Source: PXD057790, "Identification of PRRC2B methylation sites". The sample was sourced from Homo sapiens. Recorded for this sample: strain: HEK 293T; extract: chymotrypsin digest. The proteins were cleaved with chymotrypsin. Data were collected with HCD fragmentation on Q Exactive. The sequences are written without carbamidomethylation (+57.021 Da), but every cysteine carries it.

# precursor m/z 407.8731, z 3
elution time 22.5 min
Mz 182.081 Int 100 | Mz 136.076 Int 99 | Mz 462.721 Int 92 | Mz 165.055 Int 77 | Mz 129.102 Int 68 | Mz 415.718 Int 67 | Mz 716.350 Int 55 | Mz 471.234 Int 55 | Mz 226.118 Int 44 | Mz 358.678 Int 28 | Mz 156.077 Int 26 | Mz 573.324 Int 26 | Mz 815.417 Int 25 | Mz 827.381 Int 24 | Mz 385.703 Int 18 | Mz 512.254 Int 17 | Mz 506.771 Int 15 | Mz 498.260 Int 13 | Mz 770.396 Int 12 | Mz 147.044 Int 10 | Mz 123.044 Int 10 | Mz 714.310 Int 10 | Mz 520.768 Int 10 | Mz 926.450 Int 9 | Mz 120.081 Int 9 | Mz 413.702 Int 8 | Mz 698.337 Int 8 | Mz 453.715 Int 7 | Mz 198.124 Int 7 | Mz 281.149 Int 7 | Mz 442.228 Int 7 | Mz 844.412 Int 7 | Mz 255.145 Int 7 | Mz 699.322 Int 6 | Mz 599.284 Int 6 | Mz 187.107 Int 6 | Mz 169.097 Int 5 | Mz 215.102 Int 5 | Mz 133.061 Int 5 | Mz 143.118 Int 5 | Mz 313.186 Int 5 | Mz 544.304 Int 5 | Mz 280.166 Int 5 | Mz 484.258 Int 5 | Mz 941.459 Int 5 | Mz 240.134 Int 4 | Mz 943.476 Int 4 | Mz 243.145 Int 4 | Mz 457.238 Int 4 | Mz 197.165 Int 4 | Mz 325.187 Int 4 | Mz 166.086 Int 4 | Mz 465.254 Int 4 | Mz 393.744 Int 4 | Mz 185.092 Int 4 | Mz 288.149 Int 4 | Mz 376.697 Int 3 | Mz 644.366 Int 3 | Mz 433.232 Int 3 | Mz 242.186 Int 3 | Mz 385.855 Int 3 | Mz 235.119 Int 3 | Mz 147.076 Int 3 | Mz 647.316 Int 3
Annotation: y(1) (182.081) | y(2) (281.149) | b(2) (288.149) | b(4) (544.304) | b(6) (716.350) | b(6)^2 (358.678) | b(8) (941.459) | b(8)^2 (471.234) | b(9)^2 (520.768) | b(6)-H2O (698.337) | b(6)-NH3 (699.322) | b(8)-NH3^2 (462.721) | b(9)-NH3^2 (512.254) | PQ-CO internal (198.124) | PQ internal (226.118) | PQV internal (325.187) | Y immonium (136.076)
Top hit: RMQKGDPQVY (confidence 0.99)
Modifications: none | Bond coverage: 5 of 9 | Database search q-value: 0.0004 | Protein match: Eukaryotic translation initiation factor 3 subunit L (EIF3L, Q9Y262) | Precursor neutral mass: 1220.597 Da | Order taken from the database: R1-M2, Q3-K4, G5-D6, P7-Q8